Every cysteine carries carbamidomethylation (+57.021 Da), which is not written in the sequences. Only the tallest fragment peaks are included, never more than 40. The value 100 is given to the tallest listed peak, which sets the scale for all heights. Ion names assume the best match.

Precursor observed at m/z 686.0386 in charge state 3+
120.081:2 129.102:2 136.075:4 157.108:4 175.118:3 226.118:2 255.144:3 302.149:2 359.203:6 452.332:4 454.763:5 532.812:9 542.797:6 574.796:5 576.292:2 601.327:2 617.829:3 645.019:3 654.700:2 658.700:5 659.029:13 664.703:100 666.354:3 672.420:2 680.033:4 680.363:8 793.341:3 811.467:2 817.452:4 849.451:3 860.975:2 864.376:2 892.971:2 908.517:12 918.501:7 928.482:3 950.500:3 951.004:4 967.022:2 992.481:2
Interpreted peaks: {"136.075": "imm(Y)", "157.108": "y1-H2O", "175.118": "y1", "255.144": "y2-NH3", "359.203": "y3", "454.763": "y8 2+", "532.812": "y9 2+", "574.796": "b9 2+", "601.327": "y5", "664.703": "parent-CH4SO 3+", "680.033": "parent-H2O 3+", "680.363": "parent-NH3 3+", "811.467": "y7", "849.451": "b14 2+", "892.971": "b15 2+", "908.517": "y8", "918.501": "y16-CH4SO 2+", "928.482": "b8-CH4SO", "950.500": "y16 2+", "951.004": "y16 2+ M+1", "992.481": "b8"}
Rank 1: RPLIM(ox)YSDRPPLLESPR, 0.99
Monoisotopic mass: 2055.0935 Da
Precursor mass error: +0.2 ppm
Intensity explained: 75%
Order taken from the database: P2-D8, P11-L12, L13-E14

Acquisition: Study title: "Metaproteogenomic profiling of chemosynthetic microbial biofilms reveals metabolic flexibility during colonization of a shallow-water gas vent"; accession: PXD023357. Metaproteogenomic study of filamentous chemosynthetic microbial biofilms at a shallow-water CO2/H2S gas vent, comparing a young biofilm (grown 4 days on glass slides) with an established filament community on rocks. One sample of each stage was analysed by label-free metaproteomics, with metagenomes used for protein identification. Experimental condition: organism: microbial mat metagenome (Epsilon- and Gammaproteobacteria); material: filamentous microbial biofilm; setting: shallow-water marine gas vent, about 3 m depth; extract: total protein, Laemmli buffer and urea, in-gel trypsin digest; method: label-free nanoLC-MS/MS, C18, Q Exactive HF, data-dependent acquisition. Proteins were cut into peptides with trypsin.